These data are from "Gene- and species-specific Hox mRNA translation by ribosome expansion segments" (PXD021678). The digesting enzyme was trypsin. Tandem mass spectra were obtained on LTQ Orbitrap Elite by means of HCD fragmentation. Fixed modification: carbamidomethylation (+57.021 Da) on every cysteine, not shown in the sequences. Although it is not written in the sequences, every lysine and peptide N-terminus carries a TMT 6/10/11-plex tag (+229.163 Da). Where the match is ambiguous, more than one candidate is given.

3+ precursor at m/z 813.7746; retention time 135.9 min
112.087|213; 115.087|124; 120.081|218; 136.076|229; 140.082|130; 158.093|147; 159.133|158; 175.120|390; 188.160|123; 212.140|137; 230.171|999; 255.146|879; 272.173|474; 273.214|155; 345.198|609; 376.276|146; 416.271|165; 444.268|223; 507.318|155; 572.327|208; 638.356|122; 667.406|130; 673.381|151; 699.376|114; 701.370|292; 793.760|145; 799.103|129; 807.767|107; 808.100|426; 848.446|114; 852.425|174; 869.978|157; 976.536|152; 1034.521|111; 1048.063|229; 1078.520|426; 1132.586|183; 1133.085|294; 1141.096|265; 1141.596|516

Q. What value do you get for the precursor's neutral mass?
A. 2438.302 Da [(m/z − 1.00728) × 3].

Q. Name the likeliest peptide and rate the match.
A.
  DVQEFRKPEASSFSTPR - 0.99

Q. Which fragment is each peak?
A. y1 at 175.12 | y2 at 272.17 | y8 at 852.43 | y10 at 1078.52 | y13++ at 869.98 | y16++ at 1048.06 | b1 at 345.20 | b2 at 444.27 | b3 at 572.33 | b4 at 701.37 | y1-NH3 at 158.09 | y2-NH3 at 255.15 | a2 at 416.27 | p-H2O+++ at 807.77 | p-NH3+++ at 808.10 | R-NH3 immonium at 112.09 | F immonium at 120.08 | intact tag at 230.17

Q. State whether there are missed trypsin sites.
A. missed=1; after R6.

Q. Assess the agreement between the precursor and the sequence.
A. Error in ppm: +2.5 (calculated m/z 813.7726).

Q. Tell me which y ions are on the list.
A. y1, y2, y8, y10, y13 and y16.